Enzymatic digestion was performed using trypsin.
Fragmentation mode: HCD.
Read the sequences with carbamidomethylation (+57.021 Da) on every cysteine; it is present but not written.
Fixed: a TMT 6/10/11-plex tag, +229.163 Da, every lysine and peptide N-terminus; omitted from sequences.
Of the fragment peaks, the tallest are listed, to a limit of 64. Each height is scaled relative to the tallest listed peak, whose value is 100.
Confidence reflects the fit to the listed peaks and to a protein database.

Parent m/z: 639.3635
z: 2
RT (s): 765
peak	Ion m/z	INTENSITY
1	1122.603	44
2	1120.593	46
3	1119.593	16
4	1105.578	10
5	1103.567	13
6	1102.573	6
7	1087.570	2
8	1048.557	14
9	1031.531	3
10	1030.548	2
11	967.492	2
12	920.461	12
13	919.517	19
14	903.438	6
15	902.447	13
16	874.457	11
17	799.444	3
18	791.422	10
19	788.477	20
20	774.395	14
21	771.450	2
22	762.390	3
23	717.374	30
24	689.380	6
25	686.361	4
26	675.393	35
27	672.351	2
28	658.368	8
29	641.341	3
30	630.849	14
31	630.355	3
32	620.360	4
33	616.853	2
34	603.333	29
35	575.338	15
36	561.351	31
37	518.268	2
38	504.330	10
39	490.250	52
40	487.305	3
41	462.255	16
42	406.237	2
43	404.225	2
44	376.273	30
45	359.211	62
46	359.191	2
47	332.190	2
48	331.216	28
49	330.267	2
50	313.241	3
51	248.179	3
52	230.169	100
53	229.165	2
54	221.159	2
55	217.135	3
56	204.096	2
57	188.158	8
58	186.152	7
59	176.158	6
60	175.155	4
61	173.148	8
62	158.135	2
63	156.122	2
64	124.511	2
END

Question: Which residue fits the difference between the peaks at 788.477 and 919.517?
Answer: The separation is 131.040, consistent with methionine (M) at residue mass 131.040.

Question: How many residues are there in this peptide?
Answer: 7 amino acid residues.

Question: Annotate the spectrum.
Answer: 376.27 -> y1 +K; 504.33 -> y2 +Q; 561.35 -> y3 +G; 675.39 -> y4 +N; 788.48 -> y5 +L; 919.52 -> y6 +M; 359.21 -> b1 +E; 490.25 -> b2 +M; 603.33 -> b3 +L; 717.37 -> b4 +N; 774.40 -> b5 +G; 902.45 -> b6 +Q; 487.31 -> y2-NH3; 658.37 -> y4-NH3; 771.45 -> y5-NH3; 331.22 -> a1; 462.26 -> a2; 575.34 -> a3; 689.38 -> a4; 874.46 -> a6; 630.36 -> p-H2O^2; 630.85 -> p-NH3^2; 230.17 -> intact tag

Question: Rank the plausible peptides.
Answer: EMLNGQK [very strong, 99%]